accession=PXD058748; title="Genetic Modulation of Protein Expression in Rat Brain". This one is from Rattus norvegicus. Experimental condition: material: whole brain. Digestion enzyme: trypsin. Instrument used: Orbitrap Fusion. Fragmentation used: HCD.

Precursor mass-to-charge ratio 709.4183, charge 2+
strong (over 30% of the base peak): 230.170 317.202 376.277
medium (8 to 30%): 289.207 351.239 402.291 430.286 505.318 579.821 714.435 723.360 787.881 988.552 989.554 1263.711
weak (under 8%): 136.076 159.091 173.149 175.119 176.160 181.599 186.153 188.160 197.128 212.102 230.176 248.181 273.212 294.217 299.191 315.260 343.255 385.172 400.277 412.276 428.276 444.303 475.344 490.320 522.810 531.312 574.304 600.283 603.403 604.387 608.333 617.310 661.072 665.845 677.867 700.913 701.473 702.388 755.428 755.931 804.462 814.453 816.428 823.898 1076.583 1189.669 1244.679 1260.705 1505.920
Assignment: [+229.1629]-SIPSAEVEK[+229.1629]
Reliability: very strong, 99%
Alternatives: none found
Formula: C57[13C]8H110N12[15N]2O20
Error: -0.7 ppm
Matched intensity: 46%
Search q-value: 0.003
From protein: Sacsin (Sacs, D4A1D3)
Residues: 3445-3453
Taxon: Rattus norvegicus
Precursor neutral mass: 1416.822 Da
Order taken from the database: P3-S4, A5-E6
Interpreted peaks: 376.277 (y1+); 505.318 (y2+); 604.387 (y3+); 804.462 (y5+); 988.552 (y7+); 317.202 (b1+); 430.286 (b2+); 814.453 (b6+); 412.276 (b2-H2O+); 289.207 (a1+); 402.291 (a2+); 385.172 (int. PSAE); 230.170 (intact tag)